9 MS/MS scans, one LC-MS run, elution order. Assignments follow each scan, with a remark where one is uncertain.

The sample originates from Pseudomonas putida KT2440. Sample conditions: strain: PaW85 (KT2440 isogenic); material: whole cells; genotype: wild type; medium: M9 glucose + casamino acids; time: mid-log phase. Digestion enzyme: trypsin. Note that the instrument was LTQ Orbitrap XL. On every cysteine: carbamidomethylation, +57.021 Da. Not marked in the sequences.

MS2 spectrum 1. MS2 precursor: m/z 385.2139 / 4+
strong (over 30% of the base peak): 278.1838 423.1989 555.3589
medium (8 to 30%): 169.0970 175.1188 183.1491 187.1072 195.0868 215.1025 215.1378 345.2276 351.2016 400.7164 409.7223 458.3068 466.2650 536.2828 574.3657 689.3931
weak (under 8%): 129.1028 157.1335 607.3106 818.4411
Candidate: GHLDIALEDGTIKR, weak; GHLDIALEDGTLKR, weak
The sequence fits with Ile and with Leu.
Explained peaks for the first candidate: 175.12 is y1 | 195.09 is b2 | 215.14 is int TI | 400.72 is y7-H2O^2+ | 409.72 is y7^2+ | 423.20 is b4 | 466.27 is y8^2+ | 536.28 is b5 | 574.37 is y5 | 689.39 is y6 | 818.44 is y7

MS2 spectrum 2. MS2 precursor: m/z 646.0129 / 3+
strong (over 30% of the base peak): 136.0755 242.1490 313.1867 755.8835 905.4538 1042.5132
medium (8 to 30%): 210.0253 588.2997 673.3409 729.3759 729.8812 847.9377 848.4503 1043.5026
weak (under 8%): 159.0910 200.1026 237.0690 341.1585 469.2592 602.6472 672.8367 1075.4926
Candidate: IQALPGWKHPYELMPR, weak; LQALPGWKHPYELMPR, weak
The sequence fits with Ile and with Leu.
Explained peaks for the first candidate: 136.08 is imm Y | 159.09 is imm W | 200.10 is int QA | 242.15 is b2 | 313.19 is b3 | 341.16 is int PGW | 755.88 is y12^2+ | 847.94 is y14^2+ | 905.45 is y7 | 1042.51 is y8

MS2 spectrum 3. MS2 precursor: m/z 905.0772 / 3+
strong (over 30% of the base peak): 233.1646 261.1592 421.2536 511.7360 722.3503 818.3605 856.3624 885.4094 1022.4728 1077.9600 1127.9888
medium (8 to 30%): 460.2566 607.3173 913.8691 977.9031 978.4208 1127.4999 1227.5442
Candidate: FLAQVAEKDAGDDEAMHYDADFVR, strong
Mods: none
Intensity explained: 90%
Backbone bonds with an ion: 11 of 23
Explained peaks: 233.16 is a2 | 261.16 is b2 | 421.25 is y3 | 460.26 is b4 | 511.74 is y8^2+ | 607.32 is y5 | 722.35 is y6 | 818.36 is y22^3+ | 856.36 is y15^2+ | 885.41 is y7 | 913.87 is y16^2+ | 977.90 is y17^2+ | 1022.47 is y8 | 1077.96 is y19^2+ | 1127.50 is y20^2+

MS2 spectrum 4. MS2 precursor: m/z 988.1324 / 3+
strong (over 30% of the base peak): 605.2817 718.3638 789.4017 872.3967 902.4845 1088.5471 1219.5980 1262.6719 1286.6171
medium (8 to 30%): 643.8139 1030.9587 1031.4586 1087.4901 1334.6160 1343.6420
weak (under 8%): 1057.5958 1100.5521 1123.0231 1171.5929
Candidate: GDKVQRGDIMADGPSTDMGELALGQNMR, strong
Mods: none
Intensity explained: 88%
Backbone bonds with an ion: 11 of 27
Explained peaks: 605.28 is y5 | 643.81 is b12^2+ | 718.36 is y6 | 789.40 is y7 | 872.40 is b17^2+ | 902.48 is y8 | 1030.96 is b20^2+ | 1031.46 is b20^2+ iso1 | 1087.49 is b21^2+ | 1088.55 is y10 | 1100.55 is b10 | 1123.02 is b22^2+ | 1171.59 is b11 | 1219.60 is y11 | 1286.62 is b12 | 1334.62 is y12 | 1343.64 is b13

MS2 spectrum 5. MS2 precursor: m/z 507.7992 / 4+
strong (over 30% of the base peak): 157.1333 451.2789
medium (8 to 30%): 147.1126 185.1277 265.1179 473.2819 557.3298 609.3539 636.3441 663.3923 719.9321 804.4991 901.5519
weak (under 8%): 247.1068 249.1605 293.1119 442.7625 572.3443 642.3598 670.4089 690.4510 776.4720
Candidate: AIEYLLKEQAAKLPELAK, strong
Mods: none
Intensity explained: 48%
Backbone bonds with an ion: 8 of 17
Explained peaks: 147.11 is y1 | 157.13 is a2 | 185.13 is b2 | 265.12 is int EY-CO | 293.11 is int EY | 557.33 is y5 | 572.34 is y15^3+ | 663.39 is y12^2+ | 670.41 is y6 | 719.93 is y13^2+ | 776.47 is y14^2+

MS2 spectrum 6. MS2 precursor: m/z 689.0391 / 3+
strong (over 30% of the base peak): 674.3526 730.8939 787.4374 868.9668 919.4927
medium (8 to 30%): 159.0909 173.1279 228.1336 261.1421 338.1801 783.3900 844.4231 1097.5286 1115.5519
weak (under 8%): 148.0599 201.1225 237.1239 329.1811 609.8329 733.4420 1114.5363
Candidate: GGITYLLEQEYGISLPRR, strong
Mods: none
Intensity explained: 74%
Backbone bonds with an ion: 6 of 17
Explained peaks: 173.13 is int IS-CO | 201.12 is int IS | 228.13 is b3 | 329.18 is b4 | 609.83 is y10^2+ | 674.35 is y11^2+ | 730.89 is y12^2+ | 787.44 is y13^2+ | 868.97 is y14^2+ | 919.49 is y15^2+

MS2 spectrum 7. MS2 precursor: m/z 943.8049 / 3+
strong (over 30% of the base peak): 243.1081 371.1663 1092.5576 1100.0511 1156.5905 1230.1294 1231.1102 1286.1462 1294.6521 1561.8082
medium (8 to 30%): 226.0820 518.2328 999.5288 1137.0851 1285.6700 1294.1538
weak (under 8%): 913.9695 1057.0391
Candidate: NQQFISDAVAGHPELDLQAWSPLHR, strong
Mods: none
Intensity explained: 66%
Backbone bonds with an ion: 6 of 24
Explained peaks: 226.08 is b2-NH3 | 243.11 is b2 | 371.17 is b3 | 518.23 is b4 | 913.97 is y16^2+ | 1100.05 is y20^2+ | 1156.59 is y21^2+ | 1230.13 is y22^2+ | 1294.15 is y23^2+ | 1561.81 is y13

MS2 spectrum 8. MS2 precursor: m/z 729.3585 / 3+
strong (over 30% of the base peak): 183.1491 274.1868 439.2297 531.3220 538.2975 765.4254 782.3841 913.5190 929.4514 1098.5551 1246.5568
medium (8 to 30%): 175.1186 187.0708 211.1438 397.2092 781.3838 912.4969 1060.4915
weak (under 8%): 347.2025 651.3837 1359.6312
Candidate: VSEQSVESELGEFNLVTYR, strong
Mods: none
Intensity explained: 27%
Backbone bonds with an ion: 7 of 18
Explained peaks: 175.12 is y1 | 439.23 is y3 | 538.30 is y4 | 651.38 is y5 | 765.43 is y6 | 912.50 is y7 | 1098.56 is y9

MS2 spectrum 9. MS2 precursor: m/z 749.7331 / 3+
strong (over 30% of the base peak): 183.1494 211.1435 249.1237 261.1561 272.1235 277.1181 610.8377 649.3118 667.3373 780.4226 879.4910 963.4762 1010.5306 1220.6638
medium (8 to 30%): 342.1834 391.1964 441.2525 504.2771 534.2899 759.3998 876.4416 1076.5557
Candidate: GVDFIQVPTTLLSQVDSSVGGK, strong
Mods: none
Intensity explained: 29%
Backbone bonds with an ion: 8 of 21
Explained peaks: 261.16 is y3 | 272.12 is b3 | 534.29 is y6 | 649.31 is y7 | 759.40 is b7 | 876.44 is y9 | 963.48 is y10 | 1076.56 is y11